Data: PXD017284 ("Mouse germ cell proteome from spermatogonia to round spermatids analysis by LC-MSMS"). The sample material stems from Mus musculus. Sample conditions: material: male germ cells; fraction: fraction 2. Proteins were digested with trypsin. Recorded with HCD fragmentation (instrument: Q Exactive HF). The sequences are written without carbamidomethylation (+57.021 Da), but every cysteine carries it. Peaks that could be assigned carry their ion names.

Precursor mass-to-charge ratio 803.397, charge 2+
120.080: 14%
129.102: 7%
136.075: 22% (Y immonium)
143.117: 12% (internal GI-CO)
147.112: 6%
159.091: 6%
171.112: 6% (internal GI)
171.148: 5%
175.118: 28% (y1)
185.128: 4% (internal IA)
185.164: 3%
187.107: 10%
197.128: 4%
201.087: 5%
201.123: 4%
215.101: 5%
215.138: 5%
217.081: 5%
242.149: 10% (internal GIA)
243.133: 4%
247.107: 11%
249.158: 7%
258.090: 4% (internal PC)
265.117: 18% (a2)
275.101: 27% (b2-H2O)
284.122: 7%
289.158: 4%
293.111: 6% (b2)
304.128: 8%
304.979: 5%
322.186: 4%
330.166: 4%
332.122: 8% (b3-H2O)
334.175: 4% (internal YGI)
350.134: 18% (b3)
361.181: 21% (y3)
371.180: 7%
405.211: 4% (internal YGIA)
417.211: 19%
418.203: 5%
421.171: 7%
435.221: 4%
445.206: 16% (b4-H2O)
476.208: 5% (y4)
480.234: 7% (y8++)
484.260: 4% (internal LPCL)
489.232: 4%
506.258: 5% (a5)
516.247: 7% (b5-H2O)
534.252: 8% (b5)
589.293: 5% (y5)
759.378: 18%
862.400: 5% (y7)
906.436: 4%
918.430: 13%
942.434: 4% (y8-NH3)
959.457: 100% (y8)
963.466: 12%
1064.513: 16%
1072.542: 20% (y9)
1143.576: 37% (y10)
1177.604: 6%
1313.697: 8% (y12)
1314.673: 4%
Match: EYGIALPCLLDADR (very high)
Modified residues: only the fixed ones; Monoisotopic mass: 1604.7868 Da; Matched intensity: 63%; Protein match: NEDD8 ultimate buster 1 (Nub1, P54729); Species: Mus musculus; Residues whose order the peaks leave open: E1-Y2, C8-L9, A12-D13